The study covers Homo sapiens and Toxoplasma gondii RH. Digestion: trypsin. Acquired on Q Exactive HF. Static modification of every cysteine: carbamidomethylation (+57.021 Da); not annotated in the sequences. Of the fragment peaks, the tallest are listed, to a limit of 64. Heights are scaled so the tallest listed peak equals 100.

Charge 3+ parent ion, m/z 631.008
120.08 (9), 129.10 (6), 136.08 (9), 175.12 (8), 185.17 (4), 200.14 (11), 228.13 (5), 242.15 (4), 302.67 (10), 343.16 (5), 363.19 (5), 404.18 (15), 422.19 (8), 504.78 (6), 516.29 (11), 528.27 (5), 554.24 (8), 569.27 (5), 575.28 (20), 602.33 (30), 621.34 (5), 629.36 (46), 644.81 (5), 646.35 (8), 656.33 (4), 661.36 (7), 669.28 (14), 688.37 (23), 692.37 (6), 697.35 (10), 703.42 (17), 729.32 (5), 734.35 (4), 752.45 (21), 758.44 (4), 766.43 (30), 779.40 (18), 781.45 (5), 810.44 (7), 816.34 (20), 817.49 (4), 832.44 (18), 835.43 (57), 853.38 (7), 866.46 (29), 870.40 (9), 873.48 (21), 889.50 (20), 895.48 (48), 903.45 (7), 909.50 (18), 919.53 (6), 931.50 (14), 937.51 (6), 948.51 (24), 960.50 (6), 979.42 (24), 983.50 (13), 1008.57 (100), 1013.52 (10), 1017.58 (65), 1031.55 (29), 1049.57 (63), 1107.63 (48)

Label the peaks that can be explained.
175.12 -> y1, 516.29 -> y4, 766.43 -> y6, 895.48 -> y7, 1008.57 -> y8, 504.78 -> y8^2, 1107.63 -> y9, 832.44 -> y14^2, 228.13 -> b2, 343.16 -> b3, 688.37 -> b12^2, 200.14 -> a2

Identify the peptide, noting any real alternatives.
NLDVDNLVIEHIQVNR
P(correct): 99%
Other contenders: none in contention